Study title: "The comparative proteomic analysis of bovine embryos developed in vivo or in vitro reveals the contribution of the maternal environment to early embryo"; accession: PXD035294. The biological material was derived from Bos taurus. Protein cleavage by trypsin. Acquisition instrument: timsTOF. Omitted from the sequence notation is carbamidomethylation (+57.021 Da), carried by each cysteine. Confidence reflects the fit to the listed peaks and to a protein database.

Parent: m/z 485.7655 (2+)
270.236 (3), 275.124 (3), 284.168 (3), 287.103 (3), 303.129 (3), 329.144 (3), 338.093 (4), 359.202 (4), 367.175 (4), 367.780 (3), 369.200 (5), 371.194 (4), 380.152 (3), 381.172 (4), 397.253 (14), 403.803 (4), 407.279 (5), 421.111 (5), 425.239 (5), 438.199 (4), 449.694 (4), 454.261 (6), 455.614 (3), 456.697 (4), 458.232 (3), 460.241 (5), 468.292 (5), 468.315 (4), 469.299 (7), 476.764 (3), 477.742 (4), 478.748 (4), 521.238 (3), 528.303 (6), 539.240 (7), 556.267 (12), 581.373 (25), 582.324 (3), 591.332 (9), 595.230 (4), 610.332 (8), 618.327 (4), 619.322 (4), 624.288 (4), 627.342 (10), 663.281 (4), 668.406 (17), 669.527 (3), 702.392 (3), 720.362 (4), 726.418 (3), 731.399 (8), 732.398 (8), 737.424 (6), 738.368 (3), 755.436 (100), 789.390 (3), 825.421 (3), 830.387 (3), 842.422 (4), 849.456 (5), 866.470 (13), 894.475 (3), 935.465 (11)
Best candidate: SQSSLALHK, very high, 99%
Mods: none
Molecular formula: C41H71N13O14
Calculated monoisotopic mass: 969.5243 Da
Backbone bonds with an ion: 6 of 8
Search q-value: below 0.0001
Protein: small monomeric GTPase (RALB, F6PWS3)
Organism: Bos taurus
Residues whose order the peaks leave open: S1-Q2, H8-K9
Explained peaks:
270.236 3 ?
275.124 3 ?
284.168 3 y2
287.103 3 ?
303.129 3 b3
329.144 3 ?
338.093 4 ?
359.202 4 ?
367.175 4 ?
367.780 3 ?
369.200 5 ?
371.194 4 ?
380.152 3 ?
381.172 4 ?
397.253 14 y3
403.803 4 ?
407.279 5 ?
421.111 5 ?
425.239 5 ?
438.199 4 ?
449.694 4 ?
454.261 6 ?
455.614 3 ?
456.697 4 ?
458.232 3 ?
460.241 5 ?
468.292 5 y4
468.315 4 ?
469.299 7 ?
476.764 3 parent-H2O^2
477.742 4 ?
478.748 4 ?
521.238 3 ?
528.303 6 ?
539.240 7 ?
556.267 12 b6-H2O
581.373 25 y5
582.324 3 ?
591.332 9 ?
595.230 4 ?
610.332 8 ?
618.327 4 ?
619.322 4 ?
624.288 4 ?
627.342 10 ?
663.281 4 ?
668.406 17 y6
669.527 3 ?
702.392 3 ?
720.362 4 ?
726.418 3 ?
731.399 8 ?
732.398 8 ?
737.424 6 y7-H2O
738.368 3 ?
755.436 100 y7
789.390 3 ?
825.421 3 ?
830.387 3 ?
842.422 4 ?
849.456 5 ?
866.470 13 y8-NH3
894.475 3 ?
935.465 11 ?